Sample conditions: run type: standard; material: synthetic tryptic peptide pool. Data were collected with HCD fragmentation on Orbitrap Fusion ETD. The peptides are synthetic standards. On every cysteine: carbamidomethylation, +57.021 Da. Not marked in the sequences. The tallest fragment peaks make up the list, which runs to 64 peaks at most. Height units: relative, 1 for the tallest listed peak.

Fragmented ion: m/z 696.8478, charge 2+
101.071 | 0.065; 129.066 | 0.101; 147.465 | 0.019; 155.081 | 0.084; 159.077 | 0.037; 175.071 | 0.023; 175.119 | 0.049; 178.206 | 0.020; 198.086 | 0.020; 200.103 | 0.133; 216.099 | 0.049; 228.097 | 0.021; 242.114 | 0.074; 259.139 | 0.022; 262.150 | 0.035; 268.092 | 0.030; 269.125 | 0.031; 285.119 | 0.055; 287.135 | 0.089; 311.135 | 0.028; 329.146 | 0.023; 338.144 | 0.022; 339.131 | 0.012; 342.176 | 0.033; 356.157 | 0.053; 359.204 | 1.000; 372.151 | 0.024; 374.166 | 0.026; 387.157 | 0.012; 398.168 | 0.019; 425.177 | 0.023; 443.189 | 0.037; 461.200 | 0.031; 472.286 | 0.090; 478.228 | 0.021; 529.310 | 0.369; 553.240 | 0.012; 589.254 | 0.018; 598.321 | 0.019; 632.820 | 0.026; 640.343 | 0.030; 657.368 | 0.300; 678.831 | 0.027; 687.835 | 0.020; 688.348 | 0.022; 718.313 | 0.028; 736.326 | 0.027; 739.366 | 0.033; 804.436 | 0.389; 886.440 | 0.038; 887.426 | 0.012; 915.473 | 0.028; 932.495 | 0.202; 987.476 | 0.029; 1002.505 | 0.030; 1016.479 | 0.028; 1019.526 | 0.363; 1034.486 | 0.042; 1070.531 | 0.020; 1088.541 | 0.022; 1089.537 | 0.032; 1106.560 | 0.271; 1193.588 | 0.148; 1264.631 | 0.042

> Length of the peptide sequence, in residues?
Number of residues: 14.

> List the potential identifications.
GAASSSQFQGLPSR [0.99]

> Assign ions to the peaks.
101.071 a2
129.066 b2
159.077 internal AS
175.071 internal SS
175.119 y1
198.086 internal SQ-H2O
200.103 b3
216.099 internal SQ
259.139 a4
262.150 y2
269.125 b4-H2O
287.135 b4
342.176 y3-NH3
356.157 b5-H2O
359.204 y3
374.166 b5
443.189 b6-H2O
461.200 b6
472.286 y4
529.310 y5
589.254 b7
632.820 y12²⁺
640.343 y6-NH3
657.368 y6
687.835 precursor-H2O²⁺
688.348 precursor-H2O²⁺ iso1
718.313 b8-H2O
736.326 b8
804.436 y7
915.473 y8-NH3
932.495 y8
1002.505 y9-NH3
1016.479 b11-H2O
1019.526 y9
1034.486 b11
1088.541 y10-H2O
1089.537 y10-NH3
1106.560 y10
1193.588 y11
1264.631 y12

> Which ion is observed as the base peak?
The ion observed at m/z 359.204 is y3. It represents the last 3 residues (PSR), charge 1+.

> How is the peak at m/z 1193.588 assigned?
Peak at m/z 1193.588, assigned y11: the last 11 residues (SSSQFQGLPSR), charge 1+.